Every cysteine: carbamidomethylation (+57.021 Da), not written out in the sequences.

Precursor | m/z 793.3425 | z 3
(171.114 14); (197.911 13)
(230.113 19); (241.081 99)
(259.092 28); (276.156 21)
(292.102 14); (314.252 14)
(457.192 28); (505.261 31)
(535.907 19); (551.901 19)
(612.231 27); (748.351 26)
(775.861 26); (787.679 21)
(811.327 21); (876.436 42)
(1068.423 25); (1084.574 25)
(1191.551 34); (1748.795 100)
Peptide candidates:
  QEEENPTEETGEEKQDTQEK | 90%
Modified residues: none | Calculated monoisotopic mass: 2377.0041 Da | Precursor mass error: +0.7 ppm | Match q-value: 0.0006
Fragment ions:
230.113  a2
241.081  b2-NH3
259.092  int. EE
276.156  y2
457.192  int. PTEE
505.261  y4
612.231  b5-H2O
748.351  y6
787.679  parent-NH3(3+)
876.436  y7
1068.423  b9-H2O
1191.551  y10
1748.795  y15

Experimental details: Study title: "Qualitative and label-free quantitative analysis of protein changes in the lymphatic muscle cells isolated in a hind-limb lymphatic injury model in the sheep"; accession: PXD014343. Taxon: Ovis aries. Sample details: material: primary lymphatic muscle cells (cultured); medium: DMEM high glucose with 10% fetal bovine serum; pooling: cells pooled from three sheep by leg of origin. Proteolytic enzyme: trypsin. Instrument for these spectra: Q Exactive.